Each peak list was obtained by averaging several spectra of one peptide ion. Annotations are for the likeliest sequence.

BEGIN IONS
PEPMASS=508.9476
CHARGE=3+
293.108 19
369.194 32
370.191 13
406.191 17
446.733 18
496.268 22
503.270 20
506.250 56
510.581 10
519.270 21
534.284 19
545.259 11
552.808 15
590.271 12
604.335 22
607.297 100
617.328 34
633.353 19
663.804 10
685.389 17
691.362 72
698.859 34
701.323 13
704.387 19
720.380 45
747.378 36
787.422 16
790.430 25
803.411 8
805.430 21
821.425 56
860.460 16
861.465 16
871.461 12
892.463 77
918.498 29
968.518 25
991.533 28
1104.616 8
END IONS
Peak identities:
607.297,y5
892.463,y8
506.250,y4
821.425,y7
720.380,y6
698.859,y12²⁺
617.328,y11²⁺
369.194,y3
991.533,y9
496.268,y9²⁺
805.430,b7
704.387,b6
534.284,b4
293.108,YE internal
633.353,b5
446.733,y8²⁺
406.191,YEL internal
787.422,b7-H2O
552.808,y10²⁺
370.191,y3+i
590.271,y5-NH3
1104.616,y10
803.411,y7-H2O
Possible peptides:
#1 KYELVATITHHGR, probability 99%
Elemental formula: C68H109N21O19; Explained intensity: 66%; Residues the ladder does not order: H11-R13

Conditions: Species sampled: Zea mays. Fragmentation = CID.